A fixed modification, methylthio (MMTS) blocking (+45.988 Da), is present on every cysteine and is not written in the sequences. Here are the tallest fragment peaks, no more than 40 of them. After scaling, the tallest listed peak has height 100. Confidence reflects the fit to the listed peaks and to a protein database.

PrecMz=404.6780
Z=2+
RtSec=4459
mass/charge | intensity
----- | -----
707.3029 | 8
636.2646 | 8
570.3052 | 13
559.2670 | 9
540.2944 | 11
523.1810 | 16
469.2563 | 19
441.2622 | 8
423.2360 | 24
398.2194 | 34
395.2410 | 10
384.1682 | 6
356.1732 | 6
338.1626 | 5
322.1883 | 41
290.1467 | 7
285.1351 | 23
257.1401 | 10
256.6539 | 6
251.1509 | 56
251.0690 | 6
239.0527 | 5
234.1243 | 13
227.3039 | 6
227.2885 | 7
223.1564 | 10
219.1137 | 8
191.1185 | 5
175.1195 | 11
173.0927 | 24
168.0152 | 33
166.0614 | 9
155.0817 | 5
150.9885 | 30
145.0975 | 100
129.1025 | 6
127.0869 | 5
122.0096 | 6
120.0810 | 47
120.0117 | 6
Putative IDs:
* TALHFAC (0.99)
Modified residues: only the fixed ones; Formula: C35H53N9O9S2; Precursor error: +0.8 ppm; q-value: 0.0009; Peptide ends: one end was not made by the enzyme; Order not shown by the fragments: none
Assignments: 145.0975 -> a2+; 251.1509 -> int(LH); 120.0810 -> immonium F; 322.1883 -> int(ALH); 398.2194 -> int(LHF); 168.0152 -> y1+; 423.2360 -> b4+; 173.0927 -> b2+; 285.1351 -> int(HF); 469.2563 -> int(ALHF); 523.1810 -> y4+; 570.3052 -> b5+; 395.2410 -> a4+; 223.1564 -> int(LH-CO); 257.1401 -> int(HF-CO); 636.2646 -> y5+; 707.3029 -> y6+; 219.1137 -> int(FA); 356.1732 -> int(HFA); 239.0527 -> y2+; 155.0817 -> b2-H2O+; 191.1185 -> int(FA-CO)

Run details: Sample source (organism): Arabidopsis thaliana. Conditions of this sample: strain: Col-0; material: seedlings, 7-day-old; extract: streptavidin pull-down of biotinylated proteins, on-bead trypsin digest. Digest: trypsin. Precursors were fragmented using HCD; instrument: Orbitrap Exploris 480.